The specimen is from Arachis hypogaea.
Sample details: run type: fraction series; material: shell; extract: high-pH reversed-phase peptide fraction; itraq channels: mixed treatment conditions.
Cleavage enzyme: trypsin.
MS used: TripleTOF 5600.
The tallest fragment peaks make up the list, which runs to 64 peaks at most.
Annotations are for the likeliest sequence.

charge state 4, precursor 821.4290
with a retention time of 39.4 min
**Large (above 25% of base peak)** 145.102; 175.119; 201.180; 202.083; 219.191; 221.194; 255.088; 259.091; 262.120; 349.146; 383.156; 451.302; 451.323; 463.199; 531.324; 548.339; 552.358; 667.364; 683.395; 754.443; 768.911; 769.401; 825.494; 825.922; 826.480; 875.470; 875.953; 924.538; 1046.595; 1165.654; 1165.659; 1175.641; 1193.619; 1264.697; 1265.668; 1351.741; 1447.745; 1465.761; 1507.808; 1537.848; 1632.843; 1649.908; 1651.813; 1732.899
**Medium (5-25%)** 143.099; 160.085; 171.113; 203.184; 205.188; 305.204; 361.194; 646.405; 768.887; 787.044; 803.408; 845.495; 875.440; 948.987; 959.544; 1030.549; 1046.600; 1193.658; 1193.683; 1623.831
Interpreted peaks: 451.323 y1 +K(+304.21), 552.358 y2 +T, 683.395 y3 +M, 754.443 y4 +A, 825.494 y5 +A, 924.538 y6 +V, 1632.843 y12, 548.339 b2 +(+304.21)-SR, 959.544 b6, 1046.595 b7 +S, 1193.658 b8 +F, 1264.697 b9 +A, 1351.741 b10 +S, 1465.761 b11 +N, 768.911 b12 2+ +A, 825.922 b13 2+ +N, 875.470 b14 2+ +V, 948.987 b15 2+ +F, 531.324 b2-NH3, 1175.641 b8-H2O, 667.364 b10-H2O 2+, 1447.745 b11-H2O, 1732.899 b14-NH3, 1165.659 a8, 171.113 internal-VA, 202.083 internal-NS, 262.120 internal-FN
Top candidate: (+304.21)-SRPTVNSFASNANVFNSNFVAAMTK(+304.21) [secure]
Mods: an iTRAQ 8-plex tag on the N-terminus and an iTRAQ 8-plex tag on K25 | Chemical formula: C130[13C]14H228N40[15N]2O43S | Calculated monoisotopic mass: 3281.7077 Da | Precursor mass error: -6.3 ppm | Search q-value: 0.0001 | Stretches of unproven order: S1-R2, P3-N6, N16-F19